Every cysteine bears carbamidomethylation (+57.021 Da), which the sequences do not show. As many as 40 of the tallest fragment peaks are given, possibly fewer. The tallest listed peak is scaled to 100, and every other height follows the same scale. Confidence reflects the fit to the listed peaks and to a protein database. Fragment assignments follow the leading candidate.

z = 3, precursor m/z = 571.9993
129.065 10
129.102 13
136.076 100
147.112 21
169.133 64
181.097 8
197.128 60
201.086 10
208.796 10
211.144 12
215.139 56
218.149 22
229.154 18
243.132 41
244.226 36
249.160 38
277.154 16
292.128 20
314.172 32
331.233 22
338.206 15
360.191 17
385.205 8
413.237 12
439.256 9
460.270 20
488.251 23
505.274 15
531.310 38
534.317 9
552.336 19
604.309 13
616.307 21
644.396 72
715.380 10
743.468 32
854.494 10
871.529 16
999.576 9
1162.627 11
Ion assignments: y1 = 147.112, y2 = 218.149, y3 = 331.233, y4 = 460.270, y5 = 531.310, y6 = 644.396, y7 = 743.468, y8 = 871.529, y9 = 999.576, y10 = 1162.627, b2 = 243.132, b5 = 552.336, y1-H2O = 129.102, y8-NH3 = 854.494, b3-H2O = 338.206, a2 = 215.139, internal PV-CO = 169.133, internal PV = 197.128, internal AE = 201.086, internal LP = 211.144, internal YQ = 292.128, internal LAE = 314.172, internal PVY = 360.191, internal AELA = 385.205, internal VLAE = 413.237, internal PVYQ = 488.251, internal PVYQQ = 616.307, Imm-Y = 136.076
What it could be:
- EILPVYQQVLAELAK | 99%
Modified residues: none
Formula: C80H132N18O23
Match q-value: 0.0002
Precursor neutral mass: 1712.976 Da
Order not shown by the fragments: E1-I2, L3-V5

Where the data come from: Digestion enzyme: trypsin. For these measurements the instrument was Q Exactive and fragmentation was done by HCD.